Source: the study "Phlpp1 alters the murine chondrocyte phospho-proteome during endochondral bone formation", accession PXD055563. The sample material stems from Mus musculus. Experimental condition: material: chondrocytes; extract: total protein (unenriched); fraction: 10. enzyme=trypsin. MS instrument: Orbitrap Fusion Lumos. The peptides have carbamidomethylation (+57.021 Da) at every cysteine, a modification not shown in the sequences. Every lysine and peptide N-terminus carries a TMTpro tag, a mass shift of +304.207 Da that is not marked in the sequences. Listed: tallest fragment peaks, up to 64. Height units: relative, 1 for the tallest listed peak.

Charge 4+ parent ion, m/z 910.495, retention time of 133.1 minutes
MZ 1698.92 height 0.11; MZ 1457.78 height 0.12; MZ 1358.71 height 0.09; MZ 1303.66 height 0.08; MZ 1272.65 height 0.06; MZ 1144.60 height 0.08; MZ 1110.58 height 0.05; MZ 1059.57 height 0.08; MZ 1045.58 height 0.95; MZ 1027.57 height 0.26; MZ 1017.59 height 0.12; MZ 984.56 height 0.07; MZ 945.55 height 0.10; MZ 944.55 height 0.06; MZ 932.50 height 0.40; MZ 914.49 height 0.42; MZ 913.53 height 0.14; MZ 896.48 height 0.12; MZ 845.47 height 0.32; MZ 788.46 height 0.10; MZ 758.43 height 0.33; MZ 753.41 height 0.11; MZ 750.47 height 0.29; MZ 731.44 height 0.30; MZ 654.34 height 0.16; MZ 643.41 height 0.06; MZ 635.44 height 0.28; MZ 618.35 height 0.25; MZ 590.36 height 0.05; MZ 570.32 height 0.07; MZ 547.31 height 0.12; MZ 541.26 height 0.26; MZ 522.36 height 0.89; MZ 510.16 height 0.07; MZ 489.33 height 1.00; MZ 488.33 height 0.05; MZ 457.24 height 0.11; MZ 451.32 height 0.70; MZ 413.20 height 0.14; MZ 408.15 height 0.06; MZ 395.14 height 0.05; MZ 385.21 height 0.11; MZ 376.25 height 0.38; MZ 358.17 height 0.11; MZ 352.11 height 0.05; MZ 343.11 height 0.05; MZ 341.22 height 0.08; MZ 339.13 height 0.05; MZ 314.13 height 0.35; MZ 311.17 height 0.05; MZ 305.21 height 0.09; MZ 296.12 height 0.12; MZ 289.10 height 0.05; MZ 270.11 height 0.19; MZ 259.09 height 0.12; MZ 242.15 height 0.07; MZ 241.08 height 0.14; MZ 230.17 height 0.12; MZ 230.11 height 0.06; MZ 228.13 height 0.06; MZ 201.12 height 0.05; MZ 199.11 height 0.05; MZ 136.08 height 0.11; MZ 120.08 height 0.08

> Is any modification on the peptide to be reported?
No, none to report.

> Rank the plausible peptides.
  ALPGDSSLPTDVQLVTQQVIQCAYDIAK: almost certain, 99%

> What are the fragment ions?
| m/z | ion |
|---|---|
| 451.32 | y1 |
| 522.36 | y2 |
| 635.44 | y3 |
| 750.47 | y4 |
| 913.53 | y5 |
| 984.56 | y6 |
| 1144.60 | y7 |
| 1272.65 | y8 |
| 1027.57 | y15(2+) |
| 376.25 | b1 |
| 489.33 | b2 |
| 643.41 | b4 |
| 758.43 | b5 |
| 845.47 | b6 |
| 932.50 | b7 |
| 1045.58 | b8 |
| 1358.71 | b11 |
| 1457.78 | b12 |
| 1698.92 | b14 |
| 914.49 | b7-H2O |
| 1017.59 | a8 |
| 199.11 | internal PT |
| 201.12 | internal SL |
| 228.13 | internal VQ |
| 230.11 | internal TQ |
| 242.15 | internal QL |
| 270.11 | internal PGD |
| 289.10 | internal QC |
| 296.12 | internal PTD-H2O |
| 314.13 | internal PTD |
| 341.22 | internal VQL |
| 358.17 | internal TQQ |
| 385.21 | internal SSLP |
| 395.14 | internal CAY |
| 413.20 | internal PTDV |
| 457.24 | internal VTQQ |
| 510.16 | internal CAYD |
| 541.26 | internal PTDVQ |
| 654.34 | internal PTDVQL |
| 136.08 | Y immonium |
| 305.21 | tag ion |

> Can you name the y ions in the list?
y1, y2, y3, y4, y5, y6, y7, y8 and y15.

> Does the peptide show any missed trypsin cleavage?
It has none.

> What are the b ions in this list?
b1, b2, b4, b5, b6, b7, b8, b11, b12 and b14.

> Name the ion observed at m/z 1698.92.
m/z 1698.92 is b14: the first 14 residues (ALPGDSSLPTDVQL), charge 1+.